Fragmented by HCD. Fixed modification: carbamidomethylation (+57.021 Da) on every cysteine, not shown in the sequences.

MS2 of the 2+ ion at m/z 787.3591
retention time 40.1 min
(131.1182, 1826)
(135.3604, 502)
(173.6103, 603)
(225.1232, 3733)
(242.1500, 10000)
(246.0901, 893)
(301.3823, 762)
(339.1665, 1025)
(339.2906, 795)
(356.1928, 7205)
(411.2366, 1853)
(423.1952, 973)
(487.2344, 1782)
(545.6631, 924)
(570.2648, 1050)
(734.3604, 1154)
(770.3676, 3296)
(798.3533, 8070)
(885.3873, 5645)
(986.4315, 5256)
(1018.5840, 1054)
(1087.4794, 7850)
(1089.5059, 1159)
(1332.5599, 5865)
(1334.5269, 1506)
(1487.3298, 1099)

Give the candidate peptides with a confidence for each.
IQNMTTSPMFM[Oxidation]EK
Confidence in the match: 0.95
Could also be: IQNMTTSPM[Oxidation]FMEK (0.05)
Same sequence; the site is what is uncertain.

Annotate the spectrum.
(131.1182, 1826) unknown
(135.3604, 502) unknown
(173.6103, 603) unknown
(225.1232, 3733) b2-NH3
(242.1500, 10000) b2
(246.0901, 893) NM internal
(301.3823, 762) unknown
(339.1665, 1025) b3-NH3
(339.2906, 795) unknown
(356.1928, 7205) b3
(411.2366, 1853) unknown
(423.1952, 973) y3
(487.2344, 1782) b4
(545.6631, 924) unknown
(570.2648, 1050) y4
(734.3604, 1154) unknown
(770.3676, 3296) unknown
(798.3533, 8070) y6
(885.3873, 5645) y7
(986.4315, 5256) y8
(1018.5840, 1054) unknown
(1087.4794, 7850) y9
(1089.5059, 1159) unknown
(1332.5599, 5865) y11
(1334.5269, 1506) unknown
(1487.3298, 1099) unknown